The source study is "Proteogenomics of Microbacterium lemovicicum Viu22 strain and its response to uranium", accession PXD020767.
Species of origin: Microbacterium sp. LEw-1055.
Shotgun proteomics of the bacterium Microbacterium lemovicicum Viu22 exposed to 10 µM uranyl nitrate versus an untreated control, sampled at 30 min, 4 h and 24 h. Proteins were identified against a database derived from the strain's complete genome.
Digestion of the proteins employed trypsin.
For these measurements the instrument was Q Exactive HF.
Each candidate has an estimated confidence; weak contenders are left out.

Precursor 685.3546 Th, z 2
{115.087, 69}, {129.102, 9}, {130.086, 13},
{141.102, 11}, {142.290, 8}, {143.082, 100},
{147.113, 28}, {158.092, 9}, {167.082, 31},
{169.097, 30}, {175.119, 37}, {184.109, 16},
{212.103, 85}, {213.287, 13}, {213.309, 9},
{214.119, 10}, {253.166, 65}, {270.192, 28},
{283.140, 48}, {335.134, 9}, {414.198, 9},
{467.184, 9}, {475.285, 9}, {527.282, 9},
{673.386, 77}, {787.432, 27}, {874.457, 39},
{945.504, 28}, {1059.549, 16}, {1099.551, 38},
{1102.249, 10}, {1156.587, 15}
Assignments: a2 at 115.087; y1-H2O at 129.102; y1-NH3 at 130.086; internal AP-CO at 141.102; b2 at 143.082; y1 at 147.113; internal AP at 169.097; internal PN-CO at 184.109; internal PN at 212.103; b3 at 214.119; internal APN at 283.140; internal NPTT at 414.198; y4 at 475.285; internal PTTNI at 527.282; y6 at 673.386; y7 at 787.432; y8 at 874.457; y9 at 945.504; y10 at 1059.549; y11 at 1156.587
Proposed sequence: AAAPNASNPTTNIK
Posterior probability: 99%
Modifications: none
Formula: C57H96N18O21
Calculated mass: 1368.6997 Da
Precursor mass error: -3.7 ppm
Backbone bonds with an ion: 9 of 13
Neutral mass: 1368.695 Da
Order not fixed by the main ion series: P9-T10, T11-I13